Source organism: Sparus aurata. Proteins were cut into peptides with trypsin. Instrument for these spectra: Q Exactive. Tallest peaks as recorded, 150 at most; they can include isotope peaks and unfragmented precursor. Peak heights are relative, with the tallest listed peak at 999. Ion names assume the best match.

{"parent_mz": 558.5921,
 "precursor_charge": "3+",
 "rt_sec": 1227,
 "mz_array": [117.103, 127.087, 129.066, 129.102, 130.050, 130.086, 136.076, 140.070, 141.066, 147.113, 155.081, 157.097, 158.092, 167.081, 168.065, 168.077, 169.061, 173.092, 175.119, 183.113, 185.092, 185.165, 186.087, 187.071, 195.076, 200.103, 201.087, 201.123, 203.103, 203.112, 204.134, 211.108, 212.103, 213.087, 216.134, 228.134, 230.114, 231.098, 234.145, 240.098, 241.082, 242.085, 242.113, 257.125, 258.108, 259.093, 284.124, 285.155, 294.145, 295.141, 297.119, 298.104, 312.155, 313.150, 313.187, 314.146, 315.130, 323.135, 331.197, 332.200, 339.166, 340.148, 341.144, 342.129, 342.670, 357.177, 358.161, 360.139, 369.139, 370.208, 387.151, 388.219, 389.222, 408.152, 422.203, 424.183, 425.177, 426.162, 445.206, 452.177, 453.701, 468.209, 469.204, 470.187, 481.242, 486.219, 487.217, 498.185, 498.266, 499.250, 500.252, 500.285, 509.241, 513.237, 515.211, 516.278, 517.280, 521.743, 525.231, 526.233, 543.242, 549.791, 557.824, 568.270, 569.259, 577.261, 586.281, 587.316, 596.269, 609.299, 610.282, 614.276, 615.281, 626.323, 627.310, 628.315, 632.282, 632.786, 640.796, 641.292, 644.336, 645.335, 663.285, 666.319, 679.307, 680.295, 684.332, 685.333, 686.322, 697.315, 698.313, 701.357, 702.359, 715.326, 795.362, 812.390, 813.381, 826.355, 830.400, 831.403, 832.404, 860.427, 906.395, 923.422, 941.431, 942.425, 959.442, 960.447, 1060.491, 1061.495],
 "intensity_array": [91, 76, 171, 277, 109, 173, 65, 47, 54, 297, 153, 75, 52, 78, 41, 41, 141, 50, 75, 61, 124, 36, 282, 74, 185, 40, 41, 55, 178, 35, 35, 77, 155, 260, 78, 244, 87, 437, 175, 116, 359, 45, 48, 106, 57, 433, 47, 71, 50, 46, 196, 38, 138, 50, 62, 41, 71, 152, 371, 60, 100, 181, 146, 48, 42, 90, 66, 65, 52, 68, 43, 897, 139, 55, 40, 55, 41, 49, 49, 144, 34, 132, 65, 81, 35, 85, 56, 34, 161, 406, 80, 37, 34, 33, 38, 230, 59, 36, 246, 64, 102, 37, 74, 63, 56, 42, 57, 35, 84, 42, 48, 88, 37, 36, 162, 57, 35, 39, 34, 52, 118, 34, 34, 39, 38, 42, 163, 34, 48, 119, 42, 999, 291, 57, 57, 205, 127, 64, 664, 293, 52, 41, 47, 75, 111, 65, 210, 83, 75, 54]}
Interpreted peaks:
* 147.11 = y(1) +K
* 234.15 = y(2) +S
* 331.20 = y(3) +P
* 388.22 = y(4) +G
* 516.28 = y(5) +Q
* 644.34 = y(6) +Q
* 701.36 = y(7) +G
* 830.40 = y(8) +E
* 959.44 = y(9) +E
* 1060.49 = y(10) +T
* 259.09 = b(2) +EE
* 358.16 = b(3) +V
* 486.22 = b(4) +Q
* 543.24 = b(5) +G
* 614.28 = b(6) +A
* 715.33 = b(7) +T
* 129.10 = y(1)-H2O
* 130.09 = y(1)-NH3
* 216.13 = y(2)-H2O
* 313.19 = y(3)-H2O
* 157.10 = y(3)-H2O 2+
* 370.21 = y(4)-H2O
* 498.27 = y(5)-H2O
* 499.25 = y(5)-NH3
* 626.32 = y(6)-H2O
* 627.31 = y(6)-NH3
* 684.33 = y(7)-NH3
* 342.67 = y(7)-NH3 2+
* 812.39 = y(8)-H2O
* 941.43 = y(9)-H2O
* 521.74 = y(10)-H2O 2+
* 241.08 = b(2)-H2O
* 340.15 = b(3)-H2O
* 468.21 = b(4)-H2O
* 525.23 = b(5)-H2O
* 596.27 = b(6)-H2O
* 697.32 = b(7)-H2O
* 826.36 = b(8)-H2O
* 231.10 = a(2)
* 586.28 = a(6)
* 127.09 = int(GP-CO)
* 129.07 = int(GA)
* 155.08 = int(GP)
* 158.09 = int(QG-CO)
* 167.08 = int(PS-H2O)
* 169.06 = int(EG-H2O)
* 173.09 = int(AT)
* 185.09 = int(PS)
* 186.09 = int(QG)
* 187.07 = int(EG)
* 212.10 = int(GAT-H2O)
* 228.13 = int(VQ)
* 230.11 = int(GAT)
* 242.11 = int(GPS)
* 257.13 = int(QQ)
* 285.16 = int(VQG)
* 297.12 = int(EGQ-H2O)
* 314.15 = int(GQQ)
* 315.13 = int(EGQ)
* 339.17 = int(EVQ-H2O)
* 342.13 = int(TEE-H2O)
* 357.18 = int(EVQ)
* 360.14 = int(TEE)
* 242.09 = b(2)-H2O isotope
* 332.20 = y(3) isotope
* 389.22 = y(4) isotope
* 500.25 = y(5)-NH3 isotope
* 517.28 = y(5) isotope
* 526.23 = b(5)-H2O isotope
* 615.28 = b(6) isotope
* 628.32 = y(6)-NH3 isotope
* 645.34 = y(6) isotope
* 685.33 = y(7)-NH3 isotope
* 698.31 = b(7)-H2O isotope
* 702.36 = y(7) isotope
* 831.40 = y(8) isotope
* 832.40 = y(8) 2nd isotope
* 960.45 = y(9) isotope
* 1061.50 = y(10) isotope
First choice: EEVQGATEEGQQGPSK
Assignment confidence: 99%
Mods: none
Theoretical neutral mass: 1672.7540 Da
Precursor error: +0.3 ppm
Cleavages seen: 14 of 15
From protein: Aspartate--tRNA ligase, cytoplasmic (DARS1, A0A671XKG4)
Location: 4-19
Order not shown by the fragments: none